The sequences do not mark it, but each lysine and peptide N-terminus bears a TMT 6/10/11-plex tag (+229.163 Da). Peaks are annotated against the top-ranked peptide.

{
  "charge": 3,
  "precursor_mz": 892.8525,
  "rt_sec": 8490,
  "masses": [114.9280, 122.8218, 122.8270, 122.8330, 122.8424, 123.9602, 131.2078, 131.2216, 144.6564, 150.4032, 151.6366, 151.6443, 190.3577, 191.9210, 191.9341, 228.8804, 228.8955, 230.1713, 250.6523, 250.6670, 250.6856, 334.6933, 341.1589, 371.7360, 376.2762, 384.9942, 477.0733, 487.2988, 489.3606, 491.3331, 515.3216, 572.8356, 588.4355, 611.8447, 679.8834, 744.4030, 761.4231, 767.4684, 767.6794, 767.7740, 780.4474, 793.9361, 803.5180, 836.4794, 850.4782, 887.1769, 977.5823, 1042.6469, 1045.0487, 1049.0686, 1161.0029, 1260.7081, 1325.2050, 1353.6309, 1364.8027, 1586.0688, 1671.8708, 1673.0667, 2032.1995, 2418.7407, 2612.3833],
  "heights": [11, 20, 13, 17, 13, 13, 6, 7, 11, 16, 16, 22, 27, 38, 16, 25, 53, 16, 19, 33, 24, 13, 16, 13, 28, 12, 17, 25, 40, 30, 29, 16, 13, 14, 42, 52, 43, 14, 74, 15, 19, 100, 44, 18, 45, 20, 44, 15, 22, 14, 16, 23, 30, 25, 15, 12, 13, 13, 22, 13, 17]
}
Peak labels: 376.2762 = y1 +K | 489.3606 = y2 +L | 803.5180 = y6 | 977.5823 = y8 +SS | 515.3216 = b5^2 | 572.8356 = b6^2 +D | 679.8834 = b8^2 +VD | 744.4030 = b9^2 +E | 793.9361 = b10^2 +V | 850.4782 = b11^2 +I | 1045.0487 = b16^2 | 887.1769 = p-NH3^3 | 230.1713 = tag ion
Putative peptide: EVKVDDVDEVISSGSAVLK (0.99)
Modifications: only the fixed ones; Chemical formula: C109[13C]12H205N24[15N]3O39; Calculated monoisotopic mass: 2675.5202 Da; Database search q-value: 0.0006; Organism: Lacticaseibacillus rhamnosus

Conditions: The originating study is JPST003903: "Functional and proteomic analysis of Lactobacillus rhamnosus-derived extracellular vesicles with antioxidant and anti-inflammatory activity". Species: Lacticaseibacillus rhamnosus. Sample conditions: strain: BS-Pro-8 (KCTC 15876BP); material: bacterial vesicles (extracellular vesicles and cell-derived vesicles, pooled); method: TMT 6-plex, nano-LC C18, Orbitrap Exploris 480; tmt channels: extracellular vesicles and cell-derived vesicles. Digestion enzyme: trypsin. Fragmentation used: HCD.